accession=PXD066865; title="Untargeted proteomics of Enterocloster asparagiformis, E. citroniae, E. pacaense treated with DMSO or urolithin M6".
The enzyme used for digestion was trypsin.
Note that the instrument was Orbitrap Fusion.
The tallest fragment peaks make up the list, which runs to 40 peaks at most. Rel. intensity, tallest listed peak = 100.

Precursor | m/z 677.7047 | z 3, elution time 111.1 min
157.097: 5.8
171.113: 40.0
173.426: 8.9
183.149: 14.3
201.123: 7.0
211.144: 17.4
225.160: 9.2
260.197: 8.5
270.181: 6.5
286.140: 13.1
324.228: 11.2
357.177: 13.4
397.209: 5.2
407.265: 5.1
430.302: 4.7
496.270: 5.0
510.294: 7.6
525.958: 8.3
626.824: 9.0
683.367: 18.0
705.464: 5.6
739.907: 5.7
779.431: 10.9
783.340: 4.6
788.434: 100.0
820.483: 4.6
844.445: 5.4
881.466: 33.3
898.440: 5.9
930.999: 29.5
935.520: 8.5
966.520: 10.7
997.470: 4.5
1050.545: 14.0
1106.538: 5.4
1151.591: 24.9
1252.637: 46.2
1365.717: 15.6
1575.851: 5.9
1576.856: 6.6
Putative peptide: VAVGEPLLTTDDDFKAVIK
Probability: 99%
Modified residues: none | Calculated monoisotopic mass: 2030.0936 Da | Share of listed intensity explained: 87% | Bonds covered: 13 of 18 | Precursor neutral mass: 2030.092 Da | Stretches of unproven order: G4-E5, F14-K15, A16-V17, I18-K19
Peaks accounted for:
157.097: 5.8 VG internal
171.113: 40.0 b2
173.426: 8.9 ?
183.149: 14.3 PL-CO internal
201.123: 7.0 ?
211.144: 17.4 PL internal
225.160: 9.2 ?
260.197: 8.5 y2
270.181: 6.5 b3
286.140: 13.1 VGE internal
324.228: 11.2 PLL internal
357.177: 13.4 AVGE internal
397.209: 5.2 GEPL internal
407.265: 5.1 ?
430.302: 4.7 y4
496.270: 5.0 ?
510.294: 7.6 ?
525.958: 8.3 ?
626.824: 9.0 y11(2+)
683.367: 18.0 y12(2+)
705.464: 5.6 y6
739.907: 5.7 y13(2+)
779.431: 10.9 y14-H2O(2+)
783.340: 4.6 ?
788.434: 100.0 y14(2+)
820.483: 4.6 ?
844.445: 5.4 y15-NH3(2+)
881.466: 33.3 y16(2+)
898.440: 5.9 ?
930.999: 29.5 y17(2+)
935.520: 8.5 y8
966.520: 10.7 y18(2+)
997.470: 4.5 ?
1050.545: 14.0 y9
1106.538: 5.4 ?
1151.591: 24.9 y10
1252.637: 46.2 y11
1365.717: 15.6 y12
1575.851: 5.9 y14
1576.856: 6.6 y14 13C